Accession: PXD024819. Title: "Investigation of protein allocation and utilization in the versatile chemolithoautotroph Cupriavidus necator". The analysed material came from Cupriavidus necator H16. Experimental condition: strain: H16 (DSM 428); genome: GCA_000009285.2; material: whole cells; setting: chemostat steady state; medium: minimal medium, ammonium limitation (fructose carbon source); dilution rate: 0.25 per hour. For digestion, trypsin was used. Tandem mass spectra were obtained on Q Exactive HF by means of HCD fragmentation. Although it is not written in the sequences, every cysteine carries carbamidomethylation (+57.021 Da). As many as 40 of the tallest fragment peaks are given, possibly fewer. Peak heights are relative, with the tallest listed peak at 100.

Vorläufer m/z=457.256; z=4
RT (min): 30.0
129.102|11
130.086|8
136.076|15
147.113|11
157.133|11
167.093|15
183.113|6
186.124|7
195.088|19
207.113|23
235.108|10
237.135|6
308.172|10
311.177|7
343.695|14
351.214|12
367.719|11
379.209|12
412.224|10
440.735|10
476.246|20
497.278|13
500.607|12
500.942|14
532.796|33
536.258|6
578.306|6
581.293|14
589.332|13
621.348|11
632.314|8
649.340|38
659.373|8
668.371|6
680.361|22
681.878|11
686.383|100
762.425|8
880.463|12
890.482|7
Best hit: LNVHGGAIALGHPLGGSGAK (99%)
PTMs: none | Elemental formula: C80H132N26O23 | Calculated monoisotopic mass: 1824.9959 Da | Intensity explained: 73% | Bonds covered: 12 of 19 | Protein match: Acetyl-CoA C-acyltransferase (H16_B0759, Q0K368) | Location: 336-355 | Taxon: Cupriavidus necator
Identified fragments: 129.102 = y(1)-H2O+, 130.086 = y(1)-NH3+, 147.113 = y(1)+, 167.093 = internal HG-CO, 195.088 = internal HG, 237.135 = internal VH, 308.172 = internal LGH, 343.695 = y(8)++, 379.209 = internal ALGH, 412.224 = y(9)++, 440.735 = y(10)++, 476.246 = y(6)+, 497.278 = y(11)++, 500.607 = y(17)+++, 500.942 = y(17)+++ 13C, 532.796 = y(12)++, 578.306 = b(6)+, 589.332 = y(7)+, 621.348 = a(7)+, 632.314 = b(7)-NH3+, 649.340 = b(7)+, 668.371 = y(8)-H2O+, 681.878 = y(16)++, 686.383 = y(8)+, 762.425 = b(8)+, 880.463 = y(10)+